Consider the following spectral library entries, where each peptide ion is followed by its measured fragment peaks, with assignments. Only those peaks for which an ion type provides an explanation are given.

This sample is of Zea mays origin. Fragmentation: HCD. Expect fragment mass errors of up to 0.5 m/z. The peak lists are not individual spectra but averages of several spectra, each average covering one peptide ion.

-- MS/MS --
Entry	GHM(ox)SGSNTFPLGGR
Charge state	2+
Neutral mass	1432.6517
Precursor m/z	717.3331
(167.1,28)[a2] (175.2,9)[y1] (178.1,38)[b2-17] (195.1,100)[b2] (272.2,16)[y3-17] (289.3,12)[y3] (342.2,19)[b3] (429.2,9)[b4]
(499.4,54)[y5] (500.4,14)[y5 iso1] (555.3,14)[b6-18] (629.3,9)[y6-17] (646.5,24)[y6] (708.3,21)[parent-18(2+)] (747.5,15)[y7] (861.6,11)[y8]
(948.6,14)[y9] (1005.6,27)[y10] (1006.6,11)[y10 iso1] (1092.6,68)[y11] (1093.6,28)[y11 iso1] (1239.7,25)[y12] (1240.5,13)[y12 iso1]
Probability: 99%

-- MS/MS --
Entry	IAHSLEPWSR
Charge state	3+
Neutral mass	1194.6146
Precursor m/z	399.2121
(157.1,20)[a2 or y1-18] (175.1,47)[y1] (245.2,13)[y2-17] (322.2,31)[b3] (381.2,19)[a4] (391.3,37)[b4-18] (392.3,7)[b4-18 iso1] (409.3,23)[b4]
(430.3,7)[y3-18] (431.3,11)[y3-17] (522.4,9)[b5] (545.4,100)[y4] (546.4,18)[y4 iso1] (656.4,9)[y5-18] (874.5,6)[y7]
Probability: 99%